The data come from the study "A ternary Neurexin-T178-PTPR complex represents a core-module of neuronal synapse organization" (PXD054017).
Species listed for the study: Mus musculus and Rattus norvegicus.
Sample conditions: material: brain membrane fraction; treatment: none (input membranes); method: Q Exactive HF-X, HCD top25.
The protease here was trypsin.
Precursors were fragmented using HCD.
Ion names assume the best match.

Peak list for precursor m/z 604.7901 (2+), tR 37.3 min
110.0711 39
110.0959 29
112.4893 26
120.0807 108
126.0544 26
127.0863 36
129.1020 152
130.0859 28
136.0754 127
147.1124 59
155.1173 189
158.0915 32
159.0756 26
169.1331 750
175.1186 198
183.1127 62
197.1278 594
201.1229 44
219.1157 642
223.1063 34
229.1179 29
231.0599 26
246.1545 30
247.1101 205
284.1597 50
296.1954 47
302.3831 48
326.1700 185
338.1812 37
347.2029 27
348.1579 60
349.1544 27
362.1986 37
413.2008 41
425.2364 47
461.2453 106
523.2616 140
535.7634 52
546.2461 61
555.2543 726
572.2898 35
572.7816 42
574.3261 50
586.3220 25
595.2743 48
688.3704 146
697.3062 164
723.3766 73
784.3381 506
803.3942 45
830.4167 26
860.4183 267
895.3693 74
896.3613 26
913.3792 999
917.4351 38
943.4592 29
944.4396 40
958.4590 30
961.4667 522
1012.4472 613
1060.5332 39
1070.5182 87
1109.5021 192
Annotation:
175.1186	y1 +R
338.1812	y2 +Y
523.2616	y4 +GQ
697.3062	y5 +C[+71.0371]
349.1544	y5++
784.3381	y6 +S
913.3792	y7 +E
1012.4472	y8 +V
1109.5021	y9 +P
555.2543	y9++
197.1278	b2 +VP
296.1954	b3 +V
425.2364	b4 +E
158.0915	y1-NH3
895.3693	y7-H2O
896.3613	y7-NH3
546.2461	y9-H2O++
169.1331	a2
201.1229	internal-VE-CO
229.1179	internal-VE
326.1700	internal-PVE
413.2008	internal-PVES
136.0754	immonium Y
Proposed sequence: VPVESC[+71.0371]GQYR (highly likely, 90%)
Modifications: propionamide on C6
Calculated mass: 1207.5656 Da
Mass error: +0.1 ppm
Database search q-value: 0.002
Neutral mass: 1207.566 Da
Order not shown by the fragments: G7-Q8